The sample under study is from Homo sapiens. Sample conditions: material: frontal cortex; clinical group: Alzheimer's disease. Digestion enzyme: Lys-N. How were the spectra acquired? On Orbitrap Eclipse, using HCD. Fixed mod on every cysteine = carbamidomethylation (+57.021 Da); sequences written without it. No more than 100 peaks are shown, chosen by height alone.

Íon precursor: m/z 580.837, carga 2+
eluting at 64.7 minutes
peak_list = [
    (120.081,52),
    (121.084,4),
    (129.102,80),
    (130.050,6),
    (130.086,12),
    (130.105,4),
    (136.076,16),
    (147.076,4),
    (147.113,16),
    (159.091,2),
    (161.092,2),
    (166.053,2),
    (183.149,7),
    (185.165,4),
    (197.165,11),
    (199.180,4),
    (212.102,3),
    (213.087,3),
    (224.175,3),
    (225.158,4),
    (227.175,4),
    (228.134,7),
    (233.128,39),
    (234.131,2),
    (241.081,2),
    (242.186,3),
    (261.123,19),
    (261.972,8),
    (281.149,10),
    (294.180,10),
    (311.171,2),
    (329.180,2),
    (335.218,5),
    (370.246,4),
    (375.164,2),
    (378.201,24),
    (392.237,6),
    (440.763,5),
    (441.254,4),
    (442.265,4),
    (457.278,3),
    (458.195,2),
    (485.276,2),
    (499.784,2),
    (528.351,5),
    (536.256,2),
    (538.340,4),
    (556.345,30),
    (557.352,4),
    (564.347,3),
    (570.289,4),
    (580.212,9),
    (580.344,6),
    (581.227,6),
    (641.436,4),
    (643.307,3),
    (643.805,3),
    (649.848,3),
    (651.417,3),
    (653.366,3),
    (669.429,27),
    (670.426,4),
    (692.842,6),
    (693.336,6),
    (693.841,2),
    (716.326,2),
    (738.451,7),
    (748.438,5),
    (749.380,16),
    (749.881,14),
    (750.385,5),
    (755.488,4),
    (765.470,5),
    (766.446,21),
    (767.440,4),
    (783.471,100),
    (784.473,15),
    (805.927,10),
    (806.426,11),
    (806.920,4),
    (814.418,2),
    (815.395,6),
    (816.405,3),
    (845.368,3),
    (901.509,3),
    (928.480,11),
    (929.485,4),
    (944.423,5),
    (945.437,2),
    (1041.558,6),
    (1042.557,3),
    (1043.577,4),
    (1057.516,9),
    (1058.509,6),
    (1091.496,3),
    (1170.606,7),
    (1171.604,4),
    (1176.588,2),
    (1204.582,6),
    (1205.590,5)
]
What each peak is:
y2: 281.149
y3: 378.201
b4: 370.246
b5: 457.278
b6: 556.345
b7: 669.429
b7^2: 335.218
b8: 783.471
b8^2: 392.237
b9^2: 440.763
b10: 1043.577
b6-H2O: 538.340
b7-H2O: 651.417
b8-H2O: 765.470
b8-NH3: 766.446
a6: 528.351
a7: 641.436
internal VAAS: 329.180
internal NPY: 375.164
immonium Y: 136.076
b6+i: 557.352
b8+i: 784.473
Best hit: KVAASVLNPYV, almost certain
Modifications: none; Calculated monoisotopic mass: 1159.6601 Da; Cleavages seen: 7 of 10; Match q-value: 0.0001; Organism: Homo sapiens; Neutral mass: 1159.659 Da; Order taken from the database: K1-A4